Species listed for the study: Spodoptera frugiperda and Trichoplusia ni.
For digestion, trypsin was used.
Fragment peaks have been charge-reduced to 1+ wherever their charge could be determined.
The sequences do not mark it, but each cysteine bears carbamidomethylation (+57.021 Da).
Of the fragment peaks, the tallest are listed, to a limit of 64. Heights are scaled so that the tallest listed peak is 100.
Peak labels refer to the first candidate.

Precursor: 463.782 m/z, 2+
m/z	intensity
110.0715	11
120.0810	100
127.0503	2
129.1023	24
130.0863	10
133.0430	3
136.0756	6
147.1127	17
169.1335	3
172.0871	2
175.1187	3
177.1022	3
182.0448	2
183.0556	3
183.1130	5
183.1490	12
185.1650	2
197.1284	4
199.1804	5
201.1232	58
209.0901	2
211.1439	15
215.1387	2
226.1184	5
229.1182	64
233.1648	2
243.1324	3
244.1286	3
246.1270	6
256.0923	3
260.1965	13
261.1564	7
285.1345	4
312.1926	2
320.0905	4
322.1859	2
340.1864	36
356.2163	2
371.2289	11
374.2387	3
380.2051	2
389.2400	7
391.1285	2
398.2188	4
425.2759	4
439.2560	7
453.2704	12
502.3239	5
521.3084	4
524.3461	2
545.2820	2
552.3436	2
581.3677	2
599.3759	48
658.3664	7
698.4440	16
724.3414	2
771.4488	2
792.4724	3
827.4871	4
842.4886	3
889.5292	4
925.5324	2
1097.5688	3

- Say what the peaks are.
  129.1023	y1-H2O
130.0863	y1-NH3
147.1127	y1
169.1335	internal VP-CO
183.1490	internal PL-CO
197.1284	internal VP
201.1232	a2
211.1439	internal PL
215.1387	internal LE-CO
229.1182	b2
243.1324	internal LE
260.1965	y2
340.1864	internal PLE
356.2163	internal LEL
371.2289	y3-H2O
389.2400	y3
439.2560	internal EVPL
453.2704	internal PLEL
502.3239	y4
581.3677	y5-H2O
599.3759	y5
698.4440	y6
827.4871	y7

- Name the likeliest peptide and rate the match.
  VEVPLELK (99%)